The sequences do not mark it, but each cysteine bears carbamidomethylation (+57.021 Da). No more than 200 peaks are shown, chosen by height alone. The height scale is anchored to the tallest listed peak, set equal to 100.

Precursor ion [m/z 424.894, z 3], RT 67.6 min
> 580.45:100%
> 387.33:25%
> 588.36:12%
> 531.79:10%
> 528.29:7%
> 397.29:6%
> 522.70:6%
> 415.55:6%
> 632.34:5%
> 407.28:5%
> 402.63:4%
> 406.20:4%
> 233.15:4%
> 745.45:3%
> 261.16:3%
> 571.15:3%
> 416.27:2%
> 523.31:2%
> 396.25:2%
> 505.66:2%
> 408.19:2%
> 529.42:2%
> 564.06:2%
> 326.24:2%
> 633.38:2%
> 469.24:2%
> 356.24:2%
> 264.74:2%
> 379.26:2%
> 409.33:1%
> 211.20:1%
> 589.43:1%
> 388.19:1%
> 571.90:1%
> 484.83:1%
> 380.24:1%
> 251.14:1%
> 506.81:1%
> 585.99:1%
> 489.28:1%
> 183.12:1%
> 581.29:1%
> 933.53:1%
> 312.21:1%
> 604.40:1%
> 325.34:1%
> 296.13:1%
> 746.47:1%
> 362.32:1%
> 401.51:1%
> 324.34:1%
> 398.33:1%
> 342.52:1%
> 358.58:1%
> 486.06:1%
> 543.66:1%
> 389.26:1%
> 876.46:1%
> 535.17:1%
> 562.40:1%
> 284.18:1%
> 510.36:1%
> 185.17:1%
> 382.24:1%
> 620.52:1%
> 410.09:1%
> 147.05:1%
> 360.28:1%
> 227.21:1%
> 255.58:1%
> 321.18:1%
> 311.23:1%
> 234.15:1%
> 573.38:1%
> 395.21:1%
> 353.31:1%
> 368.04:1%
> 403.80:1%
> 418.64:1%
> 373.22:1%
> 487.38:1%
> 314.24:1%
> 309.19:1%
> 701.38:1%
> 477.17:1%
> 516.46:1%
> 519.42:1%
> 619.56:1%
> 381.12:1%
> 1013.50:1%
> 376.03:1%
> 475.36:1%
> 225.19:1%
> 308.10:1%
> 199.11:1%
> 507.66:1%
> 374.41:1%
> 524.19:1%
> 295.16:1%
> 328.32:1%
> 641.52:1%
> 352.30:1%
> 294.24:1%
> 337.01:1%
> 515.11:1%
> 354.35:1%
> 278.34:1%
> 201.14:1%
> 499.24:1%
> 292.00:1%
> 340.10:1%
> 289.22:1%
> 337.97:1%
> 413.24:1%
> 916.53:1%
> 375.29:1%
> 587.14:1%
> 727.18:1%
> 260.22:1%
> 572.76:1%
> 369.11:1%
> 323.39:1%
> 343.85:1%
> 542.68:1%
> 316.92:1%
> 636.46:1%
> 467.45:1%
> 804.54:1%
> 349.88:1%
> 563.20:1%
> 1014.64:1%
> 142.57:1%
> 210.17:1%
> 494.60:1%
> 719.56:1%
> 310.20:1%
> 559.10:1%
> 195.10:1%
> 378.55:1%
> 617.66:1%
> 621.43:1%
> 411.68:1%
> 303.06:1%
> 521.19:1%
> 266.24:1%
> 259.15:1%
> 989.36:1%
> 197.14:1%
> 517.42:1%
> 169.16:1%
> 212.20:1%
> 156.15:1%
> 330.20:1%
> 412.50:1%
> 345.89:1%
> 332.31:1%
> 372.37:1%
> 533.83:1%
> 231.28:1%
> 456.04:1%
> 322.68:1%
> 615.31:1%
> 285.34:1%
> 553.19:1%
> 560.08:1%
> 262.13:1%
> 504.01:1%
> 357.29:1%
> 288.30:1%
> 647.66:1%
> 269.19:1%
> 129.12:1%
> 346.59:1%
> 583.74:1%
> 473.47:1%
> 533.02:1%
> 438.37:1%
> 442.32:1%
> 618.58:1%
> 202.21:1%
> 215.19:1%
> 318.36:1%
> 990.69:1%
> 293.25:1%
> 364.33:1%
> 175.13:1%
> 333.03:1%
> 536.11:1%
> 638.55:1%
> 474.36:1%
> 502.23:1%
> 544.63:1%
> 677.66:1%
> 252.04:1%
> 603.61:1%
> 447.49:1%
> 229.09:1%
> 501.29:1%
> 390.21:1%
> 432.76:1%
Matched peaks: y(3) = 397.29 | y(4) = 528.29 | y(6)^2+ = 402.63 | y(8)^2+ = 531.79 | y(9)^2+ = 580.45 | y(9)^3+ = 387.33 | b(5) = 632.34 | b(6) = 745.45 | y(8)-H2O^2+ = 522.70 | y(3) iso1 = 398.33 | y(4) iso1 = 529.42 | b(5) iso1 = 633.38 | b(6) iso1 = 746.47
Potential peptides:
- LPEEYLMLHK - 0.99
Modified residues: none
Formula: C59H93N13O16S
Monoisotopic mass: 1271.6584 Da
Intensity explained: 54%
Source protein: Uncharacterized protein (NWMN_0024, A0A0H3K660)
Protein positions: 414-423
Order not shown by the fragments: L8-K10

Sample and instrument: Organism of origin: Staphylococcus aureus subsp. aureus str. Newman. Experimental condition: strain: Newman; material: cells; medium: chemically defined medium without methionine; treatment: methionine addition after methionine deprivation; dose: 10 mM methionine; time: 240 min after methionine addition; method: Orbitrap Elite, label-free. Proteins were subjected to digestion with trypsin. Fragmentation = CID. MS2 resolution: low (0.5 m/z tolerance).